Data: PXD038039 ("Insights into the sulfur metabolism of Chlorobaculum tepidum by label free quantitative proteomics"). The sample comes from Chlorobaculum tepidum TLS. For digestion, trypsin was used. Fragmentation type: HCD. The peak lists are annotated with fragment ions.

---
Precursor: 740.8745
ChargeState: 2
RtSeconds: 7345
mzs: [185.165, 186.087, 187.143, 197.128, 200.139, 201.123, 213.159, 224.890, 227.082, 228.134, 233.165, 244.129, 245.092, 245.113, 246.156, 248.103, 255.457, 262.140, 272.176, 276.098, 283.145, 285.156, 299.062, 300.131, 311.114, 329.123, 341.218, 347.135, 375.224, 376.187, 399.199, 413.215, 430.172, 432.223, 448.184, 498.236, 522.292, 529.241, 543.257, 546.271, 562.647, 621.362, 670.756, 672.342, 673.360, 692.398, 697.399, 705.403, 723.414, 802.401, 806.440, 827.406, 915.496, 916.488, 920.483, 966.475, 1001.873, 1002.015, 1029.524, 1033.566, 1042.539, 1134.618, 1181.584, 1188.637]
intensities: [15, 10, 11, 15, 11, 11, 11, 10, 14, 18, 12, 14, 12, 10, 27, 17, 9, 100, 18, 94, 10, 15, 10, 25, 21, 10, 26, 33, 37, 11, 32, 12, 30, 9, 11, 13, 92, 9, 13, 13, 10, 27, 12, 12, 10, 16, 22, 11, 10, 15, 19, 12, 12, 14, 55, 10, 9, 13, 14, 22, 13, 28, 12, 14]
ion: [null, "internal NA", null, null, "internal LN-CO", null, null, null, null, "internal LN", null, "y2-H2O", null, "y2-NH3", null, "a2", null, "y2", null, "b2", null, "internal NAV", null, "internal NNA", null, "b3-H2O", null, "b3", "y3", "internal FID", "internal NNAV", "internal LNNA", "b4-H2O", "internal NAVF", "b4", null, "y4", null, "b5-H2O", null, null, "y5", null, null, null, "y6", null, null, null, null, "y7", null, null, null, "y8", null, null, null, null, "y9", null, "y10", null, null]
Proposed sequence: GW[+31.9898]ATLNNAVFIDK
Confidence: 0.90
Modified residues: dioxidation on W2
Calculated monoisotopic mass: 1479.7358 Da
Error: -0.9 ppm
Intensity explained: 61%
Bonds covered: 10 of 12
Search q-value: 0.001
Source protein: Pentapeptide repeat family protein (CT2067, Q8KAT8)
Organism: Chlorobaculum tepidum
Precursor neutral mass: 1479.734 Da
Order not shown by the fragments: G1-W2, D12-K13